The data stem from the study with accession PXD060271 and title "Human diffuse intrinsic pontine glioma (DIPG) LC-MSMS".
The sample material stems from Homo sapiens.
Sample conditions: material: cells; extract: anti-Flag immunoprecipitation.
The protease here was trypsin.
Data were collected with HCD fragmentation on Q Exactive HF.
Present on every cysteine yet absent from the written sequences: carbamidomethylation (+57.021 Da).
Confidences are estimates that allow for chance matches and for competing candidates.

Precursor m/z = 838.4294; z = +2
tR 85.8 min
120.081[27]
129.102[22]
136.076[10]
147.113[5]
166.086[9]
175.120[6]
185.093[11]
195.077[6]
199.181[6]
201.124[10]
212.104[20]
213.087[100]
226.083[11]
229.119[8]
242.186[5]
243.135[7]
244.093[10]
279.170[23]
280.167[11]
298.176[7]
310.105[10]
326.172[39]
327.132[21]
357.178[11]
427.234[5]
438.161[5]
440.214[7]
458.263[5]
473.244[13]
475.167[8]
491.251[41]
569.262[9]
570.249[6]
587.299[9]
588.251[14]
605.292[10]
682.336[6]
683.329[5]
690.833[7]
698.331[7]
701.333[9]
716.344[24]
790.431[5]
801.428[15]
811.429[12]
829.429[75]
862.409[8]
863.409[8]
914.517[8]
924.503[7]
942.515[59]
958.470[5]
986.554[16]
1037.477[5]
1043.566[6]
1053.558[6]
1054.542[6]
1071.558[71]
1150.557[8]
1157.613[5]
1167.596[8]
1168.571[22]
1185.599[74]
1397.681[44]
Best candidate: KLSEEEILENPDLF
Confidence: 0.99
Modified residues: none | Calculated monoisotopic mass: 1674.8352 Da | Precursor mass error: +5.4 ppm | Share of listed intensity explained: 78% | Bond coverage: 10 of 13 | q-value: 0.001 | Protein match: Reticulocalbin-2 (RCN2, Q14257) | Protein positions: 282-295
Assignments:
| m/z | ion |
|---|---|
| 120.081 | immonium F |
| 166.086 | y1 |
| 185.093 | int(PD-28) |
| 201.124 | int(LS) |
| 212.104 | int(NP) |
| 213.087 | int(PD) |
| 226.083 | int(EN-18) |
| 229.119 | int(DL) |
| 242.186 | b2 |
| 243.135 | int(EI) |
| 244.093 | int(EN) |
| 279.170 | y2 |
| 326.172 | int(PDL) |
| 327.132 | int(NPD) |
| 357.178 | int(LEN) |
| 440.214 | int(NPDL) |
| 458.263 | b4 |
| 473.244 | y4-18 |
| 475.167 | int(SEEE) |
| 491.251 | y4 |
| 587.299 | b5 |
| 605.292 | y5 |
| 690.833 | b12-17^2+ |
| 698.331 | b6-18 |
| 716.344 | b6 |
| 829.429 | b7 |
| 914.517 | a8 |
| 924.503 | b8-18 |
| 942.515 | b8 |
| 1043.566 | a9 |
| 1071.558 | b9 |
| 1157.613 | a10 |
| 1167.596 | b10-18 |
| 1168.571 | b10-17 |
| 1185.599 | b10 |
| 1397.681 | b12 |